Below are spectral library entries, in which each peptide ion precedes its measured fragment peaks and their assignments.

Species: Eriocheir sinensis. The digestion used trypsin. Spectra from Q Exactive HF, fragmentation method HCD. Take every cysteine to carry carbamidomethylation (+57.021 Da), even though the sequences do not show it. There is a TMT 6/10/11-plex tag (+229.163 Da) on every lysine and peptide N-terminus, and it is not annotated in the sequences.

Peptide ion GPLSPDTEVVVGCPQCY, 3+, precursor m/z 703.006
101.071 -> 7.1 <immonium Q>
102.055 -> 27.2 <immonium E>
107.967 -> 8.5
110.072 -> 20.8
115.087 -> 21.4
120.081 -> 36.3
133.043 -> 26.4 <immonium C(cam)>
136.076 -> 29.6 <immonium Y>
165.055 -> 6.4
171.149 -> 8.5
175.119 -> 10.8
182.081 -> 13.9 <y1>
185.092 -> 5.9
198.124 -> 11.0
199.144 -> 7.4
213.087 -> 26.1
226.118 -> 72.1
227.103 -> 6.7
229.118 -> 6.0
230.170 -> 62.9 <cleaved tag>
231.097 -> 10.7
243.145 -> 9.3
244.093 -> 7.7
248.181 -> 30.9
272.069 -> 6.9
296.123 -> 33.7 <int PDT-H2O>
314.134 -> 10.9 <int PDT>
317.127 -> 10.5 <int VGC>
324.101 -> 9.5 <y2-H2O>
325.084 -> 6.4
325.186 -> 6.0
342.111 -> 39.5 <y2>
358.154 -> 6.4
376.275 -> 48.3
386.149 -> 30.1 <int CPQ>
425.166 -> 8.5
440.241 -> 12.9
443.174 -> 15.7 <int PDTE>
449.247 -> 15.2
473.328 -> 11.0
475.344 -> 100.0
489.359 -> 7.3
497.328 -> 25.3 <b3>
504.763 -> 44.9
513.768 -> 14.7
542.242 -> 6.6 <int PDTEV>
550.196 -> 14.9 <y4-NH3>
556.365 -> 12.6 <a4>
563.302 -> 8.6
566.349 -> 13.6 <b4-H2O>
567.223 -> 59.2 <y4>
584.360 -> 93.4 <b4>
633.376 -> 5.9
640.362 -> 9.4
678.365 -> 15.2
796.439 -> 27.5 <b6>
810.466 -> 10.7
879.477 -> 14.1 <b7-H2O>
897.486 -> 9.2 <b7>
961.489 -> 6.3
998.529 -> 6.3 <a8>
1026.529 -> 61.2 <b8>
1125.597 -> 19.1 <b9>
1224.667 -> 6.4 <b10>
Posterior probability: 0.99

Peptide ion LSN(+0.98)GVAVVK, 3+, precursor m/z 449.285
104.053 -> 10.6
110.071 -> 1.6
116.017 -> 6.6
120.081 -> 1.8
133.043 -> 10.0
136.076 -> 2.6
143.118 -> 18.7 <int VA-CO>
171.113 -> 7.3 <int VA>
171.149 -> 7.7 <int VV-CO>
173.150 -> 1.6
175.119 -> 1.7
176.160 -> 1.5
199.144 -> 1.8 <int VV>
230.170 -> 33.3 <cleaved tag>
238.175 -> 1.9 <y2++>
247.074 -> 1.5
248.180 -> 3.5
258.671 -> 5.1
287.181 -> 3.6
315.259 -> 4.9 <a1>
331.255 -> 1.3
343.254 -> 12.5 <b1>
344.213 -> 1.6
365.237 -> 3.7
375.272 -> 3.5
376.275 -> 100.0 <y1>
393.233 -> 13.6
430.286 -> 11.4 <b2>
433.297 -> 15.4
442.322 -> 7.5
474.340 -> 3.6
475.344 -> 95.6 <y2>
477.323 -> 1.8
478.322 -> 2.7
506.317 -> 14.6
516.298 -> 1.3
523.344 -> 5.8
527.301 -> 1.6 <b3-H2O>
530.312 -> 3.9
534.345 -> 2.8
545.313 -> 31.0 <b3>
548.323 -> 10.3
555.405 -> 2.4
573.355 -> 3.4
574.342 -> 6.7 <a4>
574.412 -> 24.5 <y3>
584.324 -> 4.2 <b4-H2O>
591.366 -> 7.2
601.334 -> 2.2
602.334 -> 55.1 <b4>
612.427 -> 12.6
638.353 -> 2.4
645.449 -> 11.0 <y4>
655.470 -> 2.1
666.348 -> 8.4
673.408 -> 20.4 <a5>
679.363 -> 1.9
683.464 -> 7.6
701.402 -> 43.4 <b5>
744.445 -> 5.7 <a6>
771.435 -> 1.7
772.439 -> 41.4 <b6>
843.512 -> 1.7 <a7>
871.508 -> 5.6 <b7>
Posterior probability: 0.99